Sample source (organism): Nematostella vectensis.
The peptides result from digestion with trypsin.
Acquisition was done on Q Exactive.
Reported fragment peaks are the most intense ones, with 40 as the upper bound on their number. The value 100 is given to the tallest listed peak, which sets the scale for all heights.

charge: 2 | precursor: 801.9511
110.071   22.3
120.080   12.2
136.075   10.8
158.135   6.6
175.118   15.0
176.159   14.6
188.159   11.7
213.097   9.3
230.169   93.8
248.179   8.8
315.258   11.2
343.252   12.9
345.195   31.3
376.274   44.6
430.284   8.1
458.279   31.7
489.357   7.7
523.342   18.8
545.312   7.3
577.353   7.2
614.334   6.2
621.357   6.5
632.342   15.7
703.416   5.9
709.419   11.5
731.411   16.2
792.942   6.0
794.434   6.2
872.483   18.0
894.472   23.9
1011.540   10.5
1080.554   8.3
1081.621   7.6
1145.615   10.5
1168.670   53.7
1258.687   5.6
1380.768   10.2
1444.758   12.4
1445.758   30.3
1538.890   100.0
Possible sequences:
1. [TMT6plex]-DISSVYWFK[TMT6plex] [high, 99%]
Chemical formula: C72[13C]8H117N13[15N]2O19
Precursor error: +1.1 ppm
Intensity explained: 51%
Protein match: Ig-like domain-containing protein (NEMVEDRAFT_v1g199615, A7RN90)
Protein positions: 174-182
Protein's organism: Nematostella vectensis
Measured neutral mass: 1601.888 Da
Order not fixed by the main ion series: none
Labelled peaks:
* 376.274 = y1+
* 523.342 = y2+
* 709.419 = y3+
* 872.483 = y4+
* 1145.615 = y7+
* 1258.687 = y8+
* 345.195 = b1+
* 458.279 = b2+
* 545.312 = b3+
* 632.342 = b4+
* 731.411 = b5+
* 894.472 = b6+
* 1080.554 = b7+
* 614.334 = b4-H2O+
* 430.284 = a2+
* 703.416 = a5+
* 792.942 = parent-H2O++
* 120.080 = F immonium
* 136.075 = Y immonium
* 230.169 = cleaved tag